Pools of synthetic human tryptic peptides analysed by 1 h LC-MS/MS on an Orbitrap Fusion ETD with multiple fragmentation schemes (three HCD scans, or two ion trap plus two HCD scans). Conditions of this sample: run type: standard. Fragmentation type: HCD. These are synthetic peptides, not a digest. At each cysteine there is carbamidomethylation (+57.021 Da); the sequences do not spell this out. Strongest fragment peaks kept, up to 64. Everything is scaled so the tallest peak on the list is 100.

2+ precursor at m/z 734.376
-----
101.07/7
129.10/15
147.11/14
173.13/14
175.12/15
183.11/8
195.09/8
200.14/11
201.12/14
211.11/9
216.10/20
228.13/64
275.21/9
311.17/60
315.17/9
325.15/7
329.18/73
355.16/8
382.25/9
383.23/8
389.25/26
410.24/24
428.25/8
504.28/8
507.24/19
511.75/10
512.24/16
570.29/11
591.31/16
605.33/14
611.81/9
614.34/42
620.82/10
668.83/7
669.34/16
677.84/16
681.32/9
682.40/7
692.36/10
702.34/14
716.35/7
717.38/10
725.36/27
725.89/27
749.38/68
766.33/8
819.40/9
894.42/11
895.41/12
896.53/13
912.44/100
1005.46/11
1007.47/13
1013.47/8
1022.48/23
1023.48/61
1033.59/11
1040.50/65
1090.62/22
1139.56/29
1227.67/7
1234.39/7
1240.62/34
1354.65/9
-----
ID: INTVQYGTSDNKK
Conf.: firm
Elemental formula: C62H102N18O23; Monoisotopic mass: 1466.7365 Da; Explained intensity: 75%; Bond coverage: 12 of 12; Neutral mass: 1466.737 Da
Peak labels:
147.11,y1
275.21,y2
389.25,y3
504.28,y4
591.31,y5
692.36,y6
749.38,y7
912.44,y8
1040.50,y9
1139.56,y10
570.29,y10(2+)
1240.62,y11
620.82,y11(2+)
1354.65,y12
677.84,y12(2+)
228.13,b2
329.18,b3
428.25,b4
129.10,y1-18
894.42,y8-18
895.41,y8-17
1022.48,y9-18
1023.48,y9-17
511.75,y9-18(2+)
512.24,y9-17(2+)
611.81,y11-18(2+)
668.83,y12-18(2+)
211.11,b2-17
311.17,b3-18
410.24,b4-18
702.34,b6-17
200.14,a2
725.36,p-18(2+)
173.13,int(TV-28)
183.11,int(TV-18)
201.12,int(TV)
216.10,int(NT)
315.17,int(NTV)
101.07,imm(Q)